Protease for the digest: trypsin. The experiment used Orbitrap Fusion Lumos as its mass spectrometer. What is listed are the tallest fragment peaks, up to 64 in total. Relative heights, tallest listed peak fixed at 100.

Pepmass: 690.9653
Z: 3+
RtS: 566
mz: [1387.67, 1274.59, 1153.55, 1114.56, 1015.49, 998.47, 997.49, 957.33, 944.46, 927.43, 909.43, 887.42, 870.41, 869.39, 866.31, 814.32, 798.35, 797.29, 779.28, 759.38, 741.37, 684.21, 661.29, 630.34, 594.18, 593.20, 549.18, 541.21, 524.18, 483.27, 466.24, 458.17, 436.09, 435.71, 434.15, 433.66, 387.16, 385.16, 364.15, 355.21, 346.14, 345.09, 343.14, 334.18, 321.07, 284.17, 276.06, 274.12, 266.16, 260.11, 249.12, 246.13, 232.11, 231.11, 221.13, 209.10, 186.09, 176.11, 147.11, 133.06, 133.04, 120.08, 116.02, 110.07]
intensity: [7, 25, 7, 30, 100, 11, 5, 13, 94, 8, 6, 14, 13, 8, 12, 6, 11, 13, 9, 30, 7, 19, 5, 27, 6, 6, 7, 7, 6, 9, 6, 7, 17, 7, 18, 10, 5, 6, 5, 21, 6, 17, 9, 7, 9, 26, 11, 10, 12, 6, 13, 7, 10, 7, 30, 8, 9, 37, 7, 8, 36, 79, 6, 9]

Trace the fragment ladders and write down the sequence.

The precursor ion (m/z 690.9653, charge 3+) has a neutral mass of 2069.874 Da.

In the y series, reading runs from the C-terminus and begins at water plus a proton (19.018):
y1 147.11: +128.09 = K
y2 284.17: +137.06 = H
y3 355.21: +71.04 = A
y4 483.27: +128.06 = Q
y5 630.34: +147.07 = F
y6 759.38: +129.04 = E
y8 944.46: +185.08 = a gap (could be A + N, or G + Q, in either order)
y9 1015.49: +71.03 = A
y10 1114.56: +99.07 = V
y11 1274.59: +160.03 = C(+57.02)
y12 1387.67: +113.08 = L/I
From: last y ion; to: whole peptide (MH+); difference: 683.21 = an open gap

b-ion series, N-terminus onward, starting at 1.007 (a proton):
b2 249.12: +248.11 = a gap (could be F + T, in either order)
b3 364.15: +115.03 = D
b4 524.18: +160.03 = C(+57.02)
b5 684.21: +160.03 = C(+57.02)
b6 797.29: +113.08 = L/I
b7 957.33: +160.04 = C(+57.02)

Partial sequence: (248.11 Da)DC(+57.02)C(+57.02)LC(+57.02)VA(185.08 Da)EFQAHK. Leu and Ile weigh the same, so both are written L.

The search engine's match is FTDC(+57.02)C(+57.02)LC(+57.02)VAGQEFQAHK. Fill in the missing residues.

- FT: calculated 248.116, observed 248.11
- GQ: calculated 185.080, observed 185.08
Total: 2069.876 Da calculated, 2069.874 Da from the precursor.

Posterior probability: 0.99
Peak annotations: 110.07 is imm H; 120.08 is imm F; 133.04 is imm C(cam); 147.11 is y1; 186.09 is internal GQ; 209.10 is internal AH; 221.13 is a2; 231.11 is b2-H2O; 232.11 is internal C(+57.02)V-CO; 246.13 is internal C(+57.02)L-CO; 249.12 is b2; 260.11 is internal C(+57.02)V; 266.16 is y2-H2O; 274.12 is internal C(+57.02)L; 276.06 is internal DC(+57.02); 284.17 is y2; 321.07 is internal C(+57.02)C(+57.02); 346.14 is b3-H2O; 355.21 is y3; 364.15 is b3; 434.15 is internal C(+57.02)C(+57.02)L; 435.71 is y7-NH3²⁺; 436.09 is internal DC(+57.02)C(+57.02); 466.24 is y4-NH3; 483.27 is y4; 524.18 is b4; 549.18 is internal DC(+57.02)C(+57.02)L; 594.18 is internal C(+57.02)C(+57.02)LC(+57.02); 630.34 is y5; 684.21 is b5; 741.37 is y6-H2O; 759.38 is y6; 779.28 is b6-H2O; 797.29 is b6; 870.41 is y7-NH3; 927.43 is y8-NH3; 944.46 is y8; 957.33 is b7; 997.49 is y9-H2O; 998.47 is y9-NH3; 1015.49 is y9; 1114.56 is y10; 1274.59 is y11; 1387.67 is y12